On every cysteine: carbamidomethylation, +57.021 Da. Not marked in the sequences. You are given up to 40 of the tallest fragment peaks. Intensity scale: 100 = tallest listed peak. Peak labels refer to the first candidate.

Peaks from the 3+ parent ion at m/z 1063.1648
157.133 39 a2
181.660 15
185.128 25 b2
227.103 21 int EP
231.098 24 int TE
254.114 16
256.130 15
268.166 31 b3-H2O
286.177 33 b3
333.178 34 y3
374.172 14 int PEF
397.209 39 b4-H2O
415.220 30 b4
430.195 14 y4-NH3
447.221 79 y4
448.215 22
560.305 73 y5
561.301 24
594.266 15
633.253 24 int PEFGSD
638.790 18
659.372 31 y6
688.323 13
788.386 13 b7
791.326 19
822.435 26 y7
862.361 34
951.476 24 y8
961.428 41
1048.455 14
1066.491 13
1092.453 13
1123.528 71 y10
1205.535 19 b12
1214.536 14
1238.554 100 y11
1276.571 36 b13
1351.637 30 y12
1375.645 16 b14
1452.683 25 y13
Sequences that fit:
#1 AITEPEFGSDSAAVSTTATLDGDEYVINGEK: very high
Mods: none
Chemical formula: C136H211N33O55
Calculated mass: 3186.4728 Da
Mass error: -0.1 ppm
Matched intensity: 75%
Bond coverage: 17 of 30
Observed mass: 3186.473 Da

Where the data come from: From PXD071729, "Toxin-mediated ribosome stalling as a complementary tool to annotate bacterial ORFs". The analysed material came from Mycobacterium tuberculosis H37Rv. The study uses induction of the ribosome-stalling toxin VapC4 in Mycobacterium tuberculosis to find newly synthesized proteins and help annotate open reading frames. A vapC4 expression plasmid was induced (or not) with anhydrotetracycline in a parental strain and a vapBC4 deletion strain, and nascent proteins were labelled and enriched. Proteolysis was carried out with trypsin. Spectra from Orbitrap Eclipse.